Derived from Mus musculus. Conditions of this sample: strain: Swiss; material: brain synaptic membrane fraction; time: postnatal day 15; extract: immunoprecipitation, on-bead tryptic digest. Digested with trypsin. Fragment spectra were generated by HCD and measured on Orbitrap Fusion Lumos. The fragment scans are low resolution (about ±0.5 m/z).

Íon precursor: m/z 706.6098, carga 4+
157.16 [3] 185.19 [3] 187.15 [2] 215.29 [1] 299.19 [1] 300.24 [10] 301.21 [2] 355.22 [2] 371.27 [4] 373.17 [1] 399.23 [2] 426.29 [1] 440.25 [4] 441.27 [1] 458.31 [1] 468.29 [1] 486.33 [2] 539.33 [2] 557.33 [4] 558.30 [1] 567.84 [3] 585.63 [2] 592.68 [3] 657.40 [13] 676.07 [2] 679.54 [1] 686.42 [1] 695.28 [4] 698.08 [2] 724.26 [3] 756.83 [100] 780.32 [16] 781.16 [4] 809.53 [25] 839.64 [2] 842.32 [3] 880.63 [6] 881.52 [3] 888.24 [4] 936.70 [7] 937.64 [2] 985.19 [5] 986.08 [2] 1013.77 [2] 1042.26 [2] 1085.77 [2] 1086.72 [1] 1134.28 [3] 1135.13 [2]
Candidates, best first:
1. LADVSAPSGGPPPPHSPYSGPPSRGSPVR (very strong)
Mods: none; Formula: C124H191N37O39; Error: +0.0 ppm; Cleavages seen: 9 of 28; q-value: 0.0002; Protein match: SRC kinase signaling inhibitor 1 (Srcin1, Q9QWI6); Protein positions: 544-572; Protein's organism: Mus musculus; Neutral mass: 2822.410 Da; Residues whose order the peaks leave open: L1-A2, S5-A6, P14-R29
Identified fragments: y23^3 = 756.83; y25^3 = 809.53; y24^3 or b9-18 = 780.32; y19^3 = 657.40; b3 = 300.24; y27^3 = 880.63; b6 = 557.33; y21^3 = 695.28; y17^2 = 888.24; y4-18 = 440.25; b2 = 185.19; y23^2 = 1134.28; y26^3 = 842.32; y17^3 = 592.68; y22^2 = 1085.77; y16^2 = 839.64; y21^2 = 1042.26; b6 M+1 = 558.30; y4-18 M+1 = 441.27